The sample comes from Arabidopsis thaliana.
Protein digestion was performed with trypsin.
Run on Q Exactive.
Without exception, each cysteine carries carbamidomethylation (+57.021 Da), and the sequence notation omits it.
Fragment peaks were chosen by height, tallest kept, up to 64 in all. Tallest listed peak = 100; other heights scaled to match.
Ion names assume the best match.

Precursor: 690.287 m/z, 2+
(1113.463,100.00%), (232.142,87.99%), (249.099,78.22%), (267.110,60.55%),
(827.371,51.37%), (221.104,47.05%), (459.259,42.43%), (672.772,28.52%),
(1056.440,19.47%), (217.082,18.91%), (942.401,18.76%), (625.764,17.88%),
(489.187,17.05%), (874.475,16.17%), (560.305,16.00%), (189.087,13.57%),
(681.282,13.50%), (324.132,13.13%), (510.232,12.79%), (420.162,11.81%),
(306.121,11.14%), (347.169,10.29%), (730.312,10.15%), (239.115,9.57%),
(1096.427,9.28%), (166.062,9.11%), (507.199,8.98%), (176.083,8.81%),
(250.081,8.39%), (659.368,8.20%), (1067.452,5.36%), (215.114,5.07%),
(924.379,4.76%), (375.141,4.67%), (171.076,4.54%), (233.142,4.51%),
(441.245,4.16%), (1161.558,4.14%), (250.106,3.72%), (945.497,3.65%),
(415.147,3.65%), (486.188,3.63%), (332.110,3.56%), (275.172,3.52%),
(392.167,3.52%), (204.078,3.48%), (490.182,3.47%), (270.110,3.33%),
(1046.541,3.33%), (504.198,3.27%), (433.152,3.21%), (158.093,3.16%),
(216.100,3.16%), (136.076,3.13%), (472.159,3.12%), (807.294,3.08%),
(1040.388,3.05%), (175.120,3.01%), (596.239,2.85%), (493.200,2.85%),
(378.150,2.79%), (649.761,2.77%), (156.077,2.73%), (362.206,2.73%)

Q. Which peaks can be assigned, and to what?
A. 175.120 = y1 +R, 232.142 = y2 +G, 347.169 = y3 +D, 510.232 = y4 +Y, 730.312 = y6 +GY, 827.371 = y7 +P, 942.401 = y8 +S[+27.9949], 1056.440 = y9 +N, 1113.463 = y10 +G, 625.764 = y11++ +H, 267.110 = b2 +EH, 324.132 = b3 +G, 158.093 = y1-NH3, 215.114 = y2-NH3, 493.200 = y4-NH3, 924.379 = y8-H2O, 1096.427 = y10-NH3, 249.099 = b2-H2O, 306.121 = b3-H2O, 420.162 = b4-H2O, 239.115 = a2, 681.282 = prec-H2O++, 270.110 = internal S[+27.9949]PG, 596.239 = internal PGYYD, 136.076 = imm(Y)

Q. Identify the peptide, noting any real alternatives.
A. EHGNS[+27.9949]PGYYDGR (confidence 90%)